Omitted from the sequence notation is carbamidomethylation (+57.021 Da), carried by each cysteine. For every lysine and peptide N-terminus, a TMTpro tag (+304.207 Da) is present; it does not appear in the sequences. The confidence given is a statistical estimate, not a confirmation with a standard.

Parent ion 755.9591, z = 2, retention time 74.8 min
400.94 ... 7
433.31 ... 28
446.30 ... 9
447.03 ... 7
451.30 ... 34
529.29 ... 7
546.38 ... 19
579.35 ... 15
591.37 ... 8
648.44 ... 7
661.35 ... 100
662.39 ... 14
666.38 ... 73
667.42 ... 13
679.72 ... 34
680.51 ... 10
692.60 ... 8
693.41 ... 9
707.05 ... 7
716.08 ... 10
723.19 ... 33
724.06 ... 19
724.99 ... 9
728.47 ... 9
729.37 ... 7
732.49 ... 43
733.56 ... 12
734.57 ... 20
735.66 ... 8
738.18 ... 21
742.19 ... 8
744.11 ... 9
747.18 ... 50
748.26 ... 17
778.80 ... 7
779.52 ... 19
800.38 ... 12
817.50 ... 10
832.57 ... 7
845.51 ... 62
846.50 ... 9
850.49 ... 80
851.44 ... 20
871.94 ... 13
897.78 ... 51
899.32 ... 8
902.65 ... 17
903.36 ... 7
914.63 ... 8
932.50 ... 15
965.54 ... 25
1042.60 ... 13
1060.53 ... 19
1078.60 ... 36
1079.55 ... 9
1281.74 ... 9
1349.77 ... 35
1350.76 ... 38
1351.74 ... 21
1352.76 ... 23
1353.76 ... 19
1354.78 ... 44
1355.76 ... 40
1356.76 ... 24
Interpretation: QLDAISQK [0.99]
PTMs: only the fixed ones
Chemical formula: C54[13C]14H117N13[15N]4O20
Calculated monoisotopic mass: 1509.9012 Da
Precursor error: +1.6 ppm
Matched intensity: 53%
Cleavages seen: 7 of 7
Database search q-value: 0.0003
Measured neutral mass: 1509.904 Da
Fragment matches: b3 = 661.35, y5 = 850.49, y3 = 666.38, b5 = 845.51, precursor-H2O(2+) = 747.18, b4 = 732.49, y7 = 1078.60, y1 = 451.30, b1 or y1-H2O = 433.31, y6 = 965.54, y5 13C = 851.44, b7 = 1060.53, y4 = 779.52, b2 = 546.38, y2 = 579.35, b6 = 932.50, b3 13C = 662.39, y3 13C = 667.42, b7-H2O = 1042.60, b4 13C = 733.56, a5 = 817.50, b5 13C = 846.50, y7 13C = 1079.55, b2-NH3 = 529.29, y5-H2O = 832.57, y3-H2O = 648.44

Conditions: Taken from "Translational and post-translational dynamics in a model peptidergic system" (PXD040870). Sample source (organism): Rattus norvegicus. The sample: strain: Sprague Dawley; material: supraoptic nucleus (neuronal cell bodies); group: treatments mixed within TMT plex: control and 48 h water deprivation; fraction: 12. Digestion: trypsin. For these measurements the instrument was Orbitrap Fusion Lumos and fragmentation was done by CID. Expect fragment mass errors of up to 0.5 m/z.